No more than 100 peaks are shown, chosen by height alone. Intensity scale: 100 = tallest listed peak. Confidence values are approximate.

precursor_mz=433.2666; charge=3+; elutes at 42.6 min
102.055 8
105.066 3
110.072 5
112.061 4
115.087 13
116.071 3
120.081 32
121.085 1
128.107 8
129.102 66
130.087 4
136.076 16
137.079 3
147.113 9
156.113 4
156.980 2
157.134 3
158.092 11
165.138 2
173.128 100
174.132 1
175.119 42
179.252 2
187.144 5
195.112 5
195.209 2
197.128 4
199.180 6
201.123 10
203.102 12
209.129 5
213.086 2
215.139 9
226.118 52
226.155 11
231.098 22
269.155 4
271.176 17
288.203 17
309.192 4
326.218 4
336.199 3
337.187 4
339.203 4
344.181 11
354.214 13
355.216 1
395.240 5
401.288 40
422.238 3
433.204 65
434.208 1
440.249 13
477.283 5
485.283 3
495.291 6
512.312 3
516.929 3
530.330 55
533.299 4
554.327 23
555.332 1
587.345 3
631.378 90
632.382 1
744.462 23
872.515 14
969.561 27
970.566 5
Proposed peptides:
1) SIKPQITEILR	99%
Elemental formula: C58H104N16O17
Precursor error: +1.1 ppm
Intensity explained: 68%
Bond coverage: 9 of 10
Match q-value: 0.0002
Neutral mass: 1296.778 Da
Order taken from the database: S1-I2
Labelled peaks: {"102.055": "imm E", "158.092": "y1-17", "173.128": "a2", "174.132": "a2 isotope", "175.119": "y1", "187.144": "internal-IT-28", "197.128": "internal-IT-18", "201.123": "b2", "203.102": "internal-TE-28", "213.086": "internal-TE-18", "215.139": "internal-IT", "226.118": "internal-PQ", "226.155": "internal-KP", "231.098": "internal-TE", "269.155": "b5-17(2+)", "271.176": "y2-17", "288.203": "y2", "339.203": "internal-PQI", "344.181": "internal-ITE", "354.214": "internal-KPQ", "355.216": "internal-KPQ isotope", "401.288": "y3", "440.249": "b8-18(2+)", "485.283": "y8(2+)", "512.312": "y4-18", "530.330": "y4", "554.327": "b5", "555.332": "b5 isotope", "631.378": "y5", "632.382": "y5 isotope", "744.462": "y6", "872.515": "y7", "969.561": "y8", "970.566": "y8 isotope"}

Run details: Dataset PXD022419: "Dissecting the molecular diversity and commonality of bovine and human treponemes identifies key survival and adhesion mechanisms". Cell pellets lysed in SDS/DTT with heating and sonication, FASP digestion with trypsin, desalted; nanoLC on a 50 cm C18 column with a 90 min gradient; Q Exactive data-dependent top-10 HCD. Conditions of this sample: organism: Treponema pedis; material: cell pellet. Proteolytic enzyme: trypsin. Acquisition was done on Q Exactive.